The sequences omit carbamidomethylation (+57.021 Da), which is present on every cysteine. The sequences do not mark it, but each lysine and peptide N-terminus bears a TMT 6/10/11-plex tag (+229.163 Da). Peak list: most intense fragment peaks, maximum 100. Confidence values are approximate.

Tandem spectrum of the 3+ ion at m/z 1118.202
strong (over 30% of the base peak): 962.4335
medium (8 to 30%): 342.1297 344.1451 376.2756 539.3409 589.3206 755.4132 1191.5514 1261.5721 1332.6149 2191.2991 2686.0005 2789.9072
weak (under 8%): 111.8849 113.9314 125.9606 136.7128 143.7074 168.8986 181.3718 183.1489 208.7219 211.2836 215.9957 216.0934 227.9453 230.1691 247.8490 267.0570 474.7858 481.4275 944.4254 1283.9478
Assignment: EMVEEDLDAALPLPDEDEEDLSEYK (prob. 90%)
Modifications: only the fixed ones
Molecular formula: C139[13C]8H228N28[15N]2O56S
Calculated monoisotopic mass: 3351.5845 Da
Intensity explained: 61%
From protein: Unconventional myosin-VIIa (MYO7A, Q13402)
Position in protein: 976-1000
Precursor neutral mass: 3351.584 Da
Order taken from the database: E1-V3, E4-D6, L7-A9, L11-L21, S22-E23
Annotation: 230.1691 -> cleaved tag, 342.1297 -> int. PDE, 344.1451 -> int. DLD, 376.2756 -> y1, 539.3409 -> y2, 589.3206 -> b3, 755.4132 -> y4, 944.4254 -> b6-H2O, 962.4335 -> b6, 1261.5721 -> b9, 1332.6149 -> b10

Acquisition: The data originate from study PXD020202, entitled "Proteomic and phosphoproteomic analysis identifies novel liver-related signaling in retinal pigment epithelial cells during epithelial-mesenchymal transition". The sample was prepared from Homo sapiens. Sample conditions: strain: hiPSC-derived retinal pigment epithelium (from IMR-90 fibroblast iPSCs); material: cells. Peptides were generated by digestion with trypsin. Instrument = Q Exactive. Fragment m/z values are singly charged equivalents where a charge could be assigned, and as recorded otherwise.